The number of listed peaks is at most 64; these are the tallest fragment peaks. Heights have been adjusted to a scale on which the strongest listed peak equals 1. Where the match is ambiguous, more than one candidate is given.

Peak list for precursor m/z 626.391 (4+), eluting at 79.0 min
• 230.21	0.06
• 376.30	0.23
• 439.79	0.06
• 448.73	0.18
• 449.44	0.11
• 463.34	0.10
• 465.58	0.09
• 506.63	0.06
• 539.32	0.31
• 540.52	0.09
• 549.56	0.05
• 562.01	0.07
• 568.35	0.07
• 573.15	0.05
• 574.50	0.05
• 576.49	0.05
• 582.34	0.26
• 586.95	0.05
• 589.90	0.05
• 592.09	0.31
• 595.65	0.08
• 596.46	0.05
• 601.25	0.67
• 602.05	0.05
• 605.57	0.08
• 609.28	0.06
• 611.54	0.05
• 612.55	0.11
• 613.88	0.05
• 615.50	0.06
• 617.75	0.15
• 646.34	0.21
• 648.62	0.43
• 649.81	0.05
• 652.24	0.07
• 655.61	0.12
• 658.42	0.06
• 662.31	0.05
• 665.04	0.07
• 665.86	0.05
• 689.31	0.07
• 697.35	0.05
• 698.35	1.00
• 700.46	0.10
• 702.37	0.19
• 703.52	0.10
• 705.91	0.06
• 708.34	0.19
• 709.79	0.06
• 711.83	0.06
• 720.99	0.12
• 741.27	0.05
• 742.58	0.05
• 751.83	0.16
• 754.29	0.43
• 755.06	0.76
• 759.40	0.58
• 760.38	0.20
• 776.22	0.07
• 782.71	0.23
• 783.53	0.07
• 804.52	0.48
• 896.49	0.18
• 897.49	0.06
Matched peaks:
- y1, 376.30
- y5++, 448.73
- y2, 539.32
- b12+++, 582.34
- b7++, 592.09
- b13+++, 601.25
- b8++, 648.62
- b14+++, 655.61
- b9++, 698.35
- b2, 700.46
- y3, 702.37
- y3 M+1, 703.52
- y15+++, 720.99
- b10++, 754.29
- y4, 759.40
- y4 M+1, 760.38
- b11++, 804.52
- y5, 896.49
- y5 M+1, 897.49
Top hit: [+229.1629]-LK[+229.1629]PTNLGIVLVHGYYK[+229.1629], 99%
PTMs: a TMT 6/10/11-plex tag on the N-terminus, a TMT 6/10/11-plex tag on K2 and a TMT 6/10/11-plex tag on K16
Elemental formula: C111[13C]12H199N24[15N]3O27
Monoisotopic mass: 2501.5342 Da
Explained intensity: 59%
Bond coverage: 11 of 15
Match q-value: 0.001
Observed mass: 2501.535 Da
Stretches of unproven order: P3-G7

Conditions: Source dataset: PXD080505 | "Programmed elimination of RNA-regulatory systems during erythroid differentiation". Organisms in this study: Homo sapiens and Mus musculus. Sorted reticulocytes lysed in urea, reduced/alkylated, chloroform-methanol precipitated, Trypsin/LysC digested, TMT labeled, pooled, basic pH reversed-phase fractionated (12 fractions), nanoLC on Accucore C18, Orbitrap Lumos/Ascend with FAIMS in SPS-MS3 mode. Sample conditions: material: sorted blood reticulocytes; method: TMT multiplexed, SPS-MS3 with FAIMS; fraction: BPRP fraction 05. Enzymatic digestion was performed using trypsin. The technique used to fragment the peptides was CID. Low-resolution MS/MS; allow 0.5 m/z on fragment masses.